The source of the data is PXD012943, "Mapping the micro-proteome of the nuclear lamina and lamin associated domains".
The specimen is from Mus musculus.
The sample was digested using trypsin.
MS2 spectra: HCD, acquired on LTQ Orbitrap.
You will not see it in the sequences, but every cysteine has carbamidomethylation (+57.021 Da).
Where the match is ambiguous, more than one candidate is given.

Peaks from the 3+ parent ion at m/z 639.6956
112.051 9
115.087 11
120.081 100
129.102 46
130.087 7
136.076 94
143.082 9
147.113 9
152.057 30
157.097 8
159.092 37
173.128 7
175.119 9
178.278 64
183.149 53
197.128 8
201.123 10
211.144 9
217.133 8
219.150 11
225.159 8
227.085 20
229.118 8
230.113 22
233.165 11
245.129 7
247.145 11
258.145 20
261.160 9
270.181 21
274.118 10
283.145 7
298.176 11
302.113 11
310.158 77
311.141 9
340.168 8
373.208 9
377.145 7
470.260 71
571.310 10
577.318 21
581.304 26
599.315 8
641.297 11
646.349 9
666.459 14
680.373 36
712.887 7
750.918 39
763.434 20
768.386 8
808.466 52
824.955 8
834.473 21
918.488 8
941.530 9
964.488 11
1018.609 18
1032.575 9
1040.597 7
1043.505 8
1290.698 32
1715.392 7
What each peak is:
m/z 147.113: y1
m/z 373.208: y3
m/z 470.260: y4
m/z 571.310: y5
m/z 941.530: y8
m/z 1040.597: y9
m/z 1290.698: y11
m/z 750.918: y13^2
m/z 157.097: b2
m/z 270.181: b3
m/z 130.087: y1-NH3
m/z 258.145: y2-H2O
m/z 129.102: a2
m/z 298.176: PIS internal
m/z 120.081: F immonium
m/z 136.076: Y immonium
Leading candidate: VGIFPISYVEKLTPPEK
Certainty: near certain, 99%
Formula: C92H145N19O25; Calculated monoisotopic mass: 1916.0659 Da; Precursor error: -0.5 ppm; Intensity explained: 38%; Backbone bonds with an ion: 10 of 16; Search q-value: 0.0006; Protein match: Sorbin and SH3 domain-containing protein 2 (Sorbs2, Q3UTJ2); Organism: Mus musculus; Observed mass: 1916.065 Da; Stretches of unproven order: V1-G2, P5-I6, S7-Y8, E10-L12, P15-E16
Probable second peptide in the scan: AAIDWFDGKEFSGNPIKVSFATR (4+, m/z 639.83): b2 143.082, y1 175.119, y5 581.304, y6 680.373, y7 808.466, y9 1018.609